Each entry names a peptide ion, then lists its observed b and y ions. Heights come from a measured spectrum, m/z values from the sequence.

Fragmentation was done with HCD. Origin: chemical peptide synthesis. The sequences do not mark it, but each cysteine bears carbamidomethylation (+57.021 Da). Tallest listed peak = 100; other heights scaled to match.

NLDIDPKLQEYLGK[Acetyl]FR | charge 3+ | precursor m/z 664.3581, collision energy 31
175.119 (3) (y1)
228.134 (22) (b2)
322.187 (3) (y2)
331.703 (1) (y5(2+))
343.161 (9) (b3)
492.293 (1) (y3)
549.314 (24) (y4)
662.398 (19) (y5)
710.901 (100) (y11(2+))
768.414 (6) (y12(2+))
824.956 (7) (y13(2+))
825.462 (15) (y6)
882.470 (31) (y14(2+))
954.504 (12) (y7)
1082.563 (19) (y8)
1166.605 (1) (b10)
1195.647 (20) (y9)
1420.795 (3) (y11)

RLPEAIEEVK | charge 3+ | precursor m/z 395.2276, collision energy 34
147.113 (41) (y1)
184.126 (7) (b3(2+))
246.181 (40) (y2)
248.648 (2) (b4(2+))
270.192 (92) (b2)
367.245 (1) (b3)
375.224 (10) (y3)
496.288 (100) (b4)
504.266 (41) (y4)
567.325 (58) (b5)
617.350 (17) (y5)
680.409 (2) (b6)
688.388 (10) (y6)

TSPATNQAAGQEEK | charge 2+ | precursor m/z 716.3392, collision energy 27
189.087 (3) (b2)
276.155 (1) (y2)
357.177 (2) (b4)
405.198 (1) (y3)
590.278 (5) (y5)
622.299 (100) (y12(2+))
661.315 (5) (y6)
665.815 (3) (y13(2+))
732.352 (6) (y7)
860.411 (3) (y8)
974.454 (5) (y9)
1075.501 (7) (y10)
1146.539 (3) (y11)
1243.591 (5) (y12)

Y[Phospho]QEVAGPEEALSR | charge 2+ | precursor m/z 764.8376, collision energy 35
175.119 (18) (y1)
262.151 (4) (y2)
372.096 (49) (b2)
375.235 (5) (y3)
446.272 (8) (y4)
501.138 (32) (b3)
575.315 (4) (y5)
801.410 (22) (y7)
858.432 (74) (y8)
929.469 (100) (y9)
1028.537 (35) (y10)
1157.580 (35) (y11)

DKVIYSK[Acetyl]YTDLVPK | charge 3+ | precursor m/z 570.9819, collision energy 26
147.113 (9) (y1)
244.129 (12) (b2)
244.166 (100) (y2)
336.700 (6) (y6(2+))
343.198 (11) (b3)
343.234 (9) (y3)
418.232 (13) (y7(2+))
438.745 (4) (b7(2+))
456.282 (24) (b4)
503.284 (12) (y8(2+))
520.277 (4) (b8(2+))
546.800 (12) (y9(2+))
571.345 (22) (y5)
619.345 (42) (b5)
628.332 (23) (y10(2+))
672.393 (69) (y6)
684.856 (2) (b11(2+))
706.377 (23) (b6)
734.408 (2) (y12(2+))
835.456 (80) (y7)
876.483 (35) (b7)
1005.562 (7) (y8)
1039.546 (6) (b8)
1092.594 (5) (y9)
1255.620 (9) (b10)
1368.705 (8) (b11)

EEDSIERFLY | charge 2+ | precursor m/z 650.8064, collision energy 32
182.081 (58) (y1)
259.092 (16) (b2)
295.165 (18) (y2)
374.119 (3) (b3)
430.193 (4) (b7(2+))
461.151 (4) (b4)
598.335 (31) (y4)
727.377 (100) (y5)
840.461 (47) (y6)
859.379 (24) (b7)
927.493 (51) (y7)
1006.448 (28) (b8)
1042.520 (84) (y8)
1119.532 (15) (b9)
1171.563 (3) (y9)

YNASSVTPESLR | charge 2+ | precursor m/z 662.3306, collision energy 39
175.119 (41) (y1)
278.114 (100) (b2)
288.203 (7) (y2)
349.151 (21) (b3)
375.235 (34) (y3)
504.278 (4) (y4)
601.330 (87) (y5)
702.378 (60) (y6)
801.446 (37) (y7)
888.479 (61) (y8)
975.511 (73) (y9)
1046.548 (62) (y10)
1160.591 (10) (y11)

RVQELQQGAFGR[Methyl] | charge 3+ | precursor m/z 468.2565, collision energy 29
189.135 (6) (y1)
246.156 (12) (y2)
256.177 (7) (b2)
257.143 (5) (b4(2+))
313.685 (7) (b5(2+))
377.714 (3) (b6(2+))
384.235 (19) (b3)
393.224 (26) (y3)
441.743 (4) (b7(2+))
464.262 (15) (y4)
470.254 (5) (b8(2+))
513.278 (100) (b4)
521.283 (80) (y5)
626.362 (57) (b5)
649.342 (44) (y6)
754.421 (30) (b6)
777.400 (8) (y7)
882.479 (2) (b7)

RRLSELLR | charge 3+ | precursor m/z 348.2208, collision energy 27
175.119 (100) (y1)
288.203 (50) (y2)
321.688 (75) (b5(2+))
378.230 (75) (b6(2+))
401.287 (75) (y3)
434.772 (50) (b7(2+))
443.777 (50) (y7(2+))
513.326 (50) (b4)

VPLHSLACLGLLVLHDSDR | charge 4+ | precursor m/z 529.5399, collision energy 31
175.119 (26) (y1)
197.128 (3) (b2)
315.136 (29) (y5(2+))
359.716 (3) (b7(2+))
371.678 (31) (y6(2+))
377.178 (19) (y3)
421.212 (25) (y7(2+))
439.731 (3) (b8(2+))
466.578 (3) (y12(3+))
477.754 (52) (y8(2+))
492.205 (31) (y4)
534.303 (27) (b5)
562.807 (84) (y10(2+))
602.649 (15) (y16(3+))
619.349 (65) (y11(2+))
629.264 (79) (y5)
647.388 (8) (b6)
672.695 (10) (y18(3+))
699.364 (12) (y12(2+))
718.425 (29) (b7)
734.882 (13) (y13(2+))
742.348 (100) (y6)
791.424 (4) (y14(2+))
834.941 (9) (y15(2+))
841.416 (65) (y7)
878.455 (27) (b8)
903.470 (3) (y16(2+))
954.500 (30) (y8)
1048.561 (10) (b10)
1067.584 (3) (y9)
1124.606 (13) (y10)

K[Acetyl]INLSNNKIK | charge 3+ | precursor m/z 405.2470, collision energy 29
147.113 (39) (y1)
251.671 (2) (y4(2+))
260.197 (17) (y2)
284.197 (42) (b2)
299.682 (5) (b5(2+))
308.692 (3) (y5(2+))
352.208 (12) (y6(2+))
388.292 (12) (y3)
398.240 (100) (b3)
408.751 (14) (y7(2+))
465.772 (34) (y8(2+))
502.335 (25) (y4)
511.324 (39) (b4)
522.314 (13) (y9(2+))
598.356 (2) (b5)
616.378 (37) (y5)
703.410 (83) (y6)
816.494 (20) (y7)
930.537 (11) (y8)